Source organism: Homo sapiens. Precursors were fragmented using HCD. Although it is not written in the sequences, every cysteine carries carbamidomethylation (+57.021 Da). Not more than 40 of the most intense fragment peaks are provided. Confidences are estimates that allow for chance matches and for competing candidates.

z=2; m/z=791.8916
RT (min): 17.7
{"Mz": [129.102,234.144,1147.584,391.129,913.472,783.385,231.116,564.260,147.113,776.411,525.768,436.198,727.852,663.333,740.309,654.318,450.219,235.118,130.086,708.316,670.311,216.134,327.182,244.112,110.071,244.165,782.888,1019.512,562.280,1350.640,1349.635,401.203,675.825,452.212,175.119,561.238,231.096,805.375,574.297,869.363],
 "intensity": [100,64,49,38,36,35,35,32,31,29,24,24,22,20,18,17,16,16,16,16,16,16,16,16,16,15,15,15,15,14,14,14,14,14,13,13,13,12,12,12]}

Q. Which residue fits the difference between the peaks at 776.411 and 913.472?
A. It works out to 137.061, which fits histidine (H) (residue mass 137.059).

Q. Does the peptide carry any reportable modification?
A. No modifications to list.

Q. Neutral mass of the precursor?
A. The m/z less the proton mass (1.00728), all multiplied by 2, is 1581.769 Da.

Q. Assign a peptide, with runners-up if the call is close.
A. KFCPHHLVNSESK (high, 99%)

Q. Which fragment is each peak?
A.
Imm-H 110.071
y1-H2O 129.102
y1-NH3 130.086
y1 147.113
y2-H2O 216.134
y2 234.144
internal PH 235.118
b3 436.198
y4 450.219
b7-NH3^2 452.212
y9^2 525.768
y5 564.260
y10^2 574.297
y11^2 654.318
y6 663.333
b5 670.311
y12^2 727.852
y7 776.411
precursor-H2O^2 782.888
precursor-NH3^2 783.385
y8 913.472
b8 1019.512
y10 1147.584
b11 1349.635
b11 M+1 1350.640